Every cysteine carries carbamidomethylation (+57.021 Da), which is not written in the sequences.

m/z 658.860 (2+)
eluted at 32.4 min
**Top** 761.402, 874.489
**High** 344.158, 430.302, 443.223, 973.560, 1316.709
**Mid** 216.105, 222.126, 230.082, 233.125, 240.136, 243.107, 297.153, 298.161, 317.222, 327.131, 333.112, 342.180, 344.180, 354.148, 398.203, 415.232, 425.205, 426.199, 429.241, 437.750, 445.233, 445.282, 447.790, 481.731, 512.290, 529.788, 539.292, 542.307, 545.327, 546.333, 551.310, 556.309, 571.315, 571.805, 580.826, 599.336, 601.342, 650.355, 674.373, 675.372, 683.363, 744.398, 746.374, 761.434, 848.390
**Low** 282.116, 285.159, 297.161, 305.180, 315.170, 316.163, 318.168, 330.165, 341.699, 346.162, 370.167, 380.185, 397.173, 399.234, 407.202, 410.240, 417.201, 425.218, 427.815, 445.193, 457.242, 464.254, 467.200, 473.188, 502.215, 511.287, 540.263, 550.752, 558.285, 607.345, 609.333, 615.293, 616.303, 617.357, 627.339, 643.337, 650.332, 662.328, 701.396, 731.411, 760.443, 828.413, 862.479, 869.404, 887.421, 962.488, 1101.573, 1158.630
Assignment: TGGQVISEDLGIK
P(correct): 0.99
Modifications: none
Calculated mass: 1315.6983 Da
Backbone bonds with an ion: 9 of 12
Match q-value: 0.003
Source protein: Chaperonin GroEL (groEL, P0CB35)
Position in protein: 296-308
Precursor neutral mass: 1315.705 Da
Specificity: one end was not made by the enzyme
Order not shown by the fragments: T1-G2, G11-K13
Labelled peaks: {"243.107": "int GGQ", "316.163": "a4+", "317.222": "y3+", "327.131": "b4-NH3+", "330.165": "int ISE", "344.158": "b4+", "415.232": "a5+", "425.218": "b5-H2O+", "426.199": "b5-NH3+", "429.241": "y8-NH3++", "430.302": "y4+", "437.750": "y8++", "443.223": "b5+", "445.193": "int ISED", "539.292": "b6-NH3+", "542.307": "y10-H2O++", "545.327": "y5+", "551.310": "y10++", "556.309": "b6+", "571.315": "y11-NH3++", "599.336": "y12-H2O++", "643.337": "b7+", "650.332": "parent-NH3++", "674.373": "y6+", "761.402": "y7+", "869.404": "b9-H2O+", "874.489": "y8+", "887.421": "b9+", "973.560": "y9+", "1158.630": "y11+", "1316.709": "parent+"}

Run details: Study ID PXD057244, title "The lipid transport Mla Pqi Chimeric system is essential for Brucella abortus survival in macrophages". The specimen is from Brucella abortus. The sample: material: cell lysate; extract: Strep-tag affinity pull-down of MpcA (MagStrep XT beads). The proteins had been digested by trypsin. Mass spectrometer used: timsTOF Pro.